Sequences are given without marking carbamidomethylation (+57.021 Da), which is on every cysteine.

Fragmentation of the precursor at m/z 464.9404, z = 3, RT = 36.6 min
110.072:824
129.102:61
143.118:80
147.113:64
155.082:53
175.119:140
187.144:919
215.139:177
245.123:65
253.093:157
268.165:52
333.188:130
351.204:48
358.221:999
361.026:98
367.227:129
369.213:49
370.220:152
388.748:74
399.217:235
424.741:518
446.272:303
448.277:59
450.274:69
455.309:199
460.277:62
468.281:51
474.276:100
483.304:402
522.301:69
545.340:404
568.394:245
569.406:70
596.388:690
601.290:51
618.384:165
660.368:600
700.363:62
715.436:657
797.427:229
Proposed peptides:
1) RVNILHDVLASR, 99%
Modified residues: none
Formula: C60H105N21O17
Monoisotopic mass: 1391.7997 Da
Source protein: DUF4234 domain-containing protein (FRAAL4469, Q0RHB9)
Protein's organism: Frankia alni
Residues whose order the peaks leave open: R1-N3, A10-S11
Identified fragments:
110.072	H immonium
175.119	y1
245.123	y2-NH3
253.093	internal HD
333.188	y3
358.221	b6-H2O^2+
367.227	b6^2+
370.220	b3
399.217	y7^2+
424.741	b7^2+
446.272	y4
455.309	a4
474.276	b8^2+
483.304	b4
522.301	b9-NH3^2+
545.340	y5
568.394	a5
596.388	b5
660.368	y6
715.436	b6-H2O
797.427	y7

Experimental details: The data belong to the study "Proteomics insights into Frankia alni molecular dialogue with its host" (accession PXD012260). The specimen is from Frankia alni ACN14a. Sample conditions: strain: ACN14a. Protease used: trypsin. Data were collected on Q Exactive.